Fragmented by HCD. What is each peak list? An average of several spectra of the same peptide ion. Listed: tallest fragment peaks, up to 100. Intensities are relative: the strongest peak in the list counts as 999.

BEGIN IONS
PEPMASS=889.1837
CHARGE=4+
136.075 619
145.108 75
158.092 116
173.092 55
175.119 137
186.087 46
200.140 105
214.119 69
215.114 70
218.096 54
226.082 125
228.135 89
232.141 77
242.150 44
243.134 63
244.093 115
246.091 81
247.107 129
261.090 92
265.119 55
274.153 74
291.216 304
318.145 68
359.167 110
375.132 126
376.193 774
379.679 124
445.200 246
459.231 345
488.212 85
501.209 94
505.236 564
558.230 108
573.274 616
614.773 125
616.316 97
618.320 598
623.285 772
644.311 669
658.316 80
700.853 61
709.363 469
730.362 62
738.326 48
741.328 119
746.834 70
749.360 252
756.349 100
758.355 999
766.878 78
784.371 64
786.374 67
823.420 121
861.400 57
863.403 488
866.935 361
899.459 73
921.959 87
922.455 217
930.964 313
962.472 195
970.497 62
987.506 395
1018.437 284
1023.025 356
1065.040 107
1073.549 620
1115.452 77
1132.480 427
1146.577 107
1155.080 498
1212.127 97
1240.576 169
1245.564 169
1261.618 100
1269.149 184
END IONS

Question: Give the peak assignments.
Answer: 175.119 y1; 232.141 y2; 376.193 y4; 505.236 y5; 618.320 y6; 749.360 y7; 863.403 y8; 962.472 y9; 1261.618 y12; 709.363 y13 2+; 766.878 y14 2+; 823.420 y15 2+; 866.935 y16 2+; 930.964 y17 2+; 987.506 y18 2+; 1023.025 y19 2+; 1073.549 y20 2+; 1155.080 y21 2+; 274.153 b1; 459.231 b3; 573.274 b4; 644.311 b5; 758.355 b6; 1018.437 b8; 1132.480 b9; 1245.564 b10; 158.092 y1-NH3; 215.114 y2-NH3; 359.167 y4-NH3; 488.212 y5-NH3; 700.853 y13-NH3 2+; 921.959 y17-H2O 2+; 922.455 y17-NH3 2+; 1065.040 y20-NH3 2+; 1146.577 y21-NH3 2+; 741.328 b6-NH3; 1115.452 b9-NH3; 616.316 a5; 730.362 a6; 173.092 int TA; 186.087 int GQ; 200.140 int NL-CO; 214.119 int VN; 218.096 int NM-CO; 226.082 int EN-H2O; 228.135 int NL; 242.150 int LQ; 243.134 int EI; 244.093 int EN; 246.091 int NM; 247.107 int YT-H2O; 261.090 int ME; 265.119 int YT; 375.132 int NME; 136.075 imm Y; 145.108 whole tag

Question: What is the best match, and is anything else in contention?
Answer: (+144.10)-EGQNANMENLYTALQSIDRGEIVNMLEGSGR
Posterior probability: 99%
Alternative assignments: none

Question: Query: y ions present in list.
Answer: y1, y2, y4, y5, y6, y7, y8, y9, y12, y13, y14, y15, y16, y17, y18, y19, y20 and y21.

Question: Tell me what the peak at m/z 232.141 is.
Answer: What appears at m/z 232.141 is y2, namely the last 2 residues (GR), charge 1+.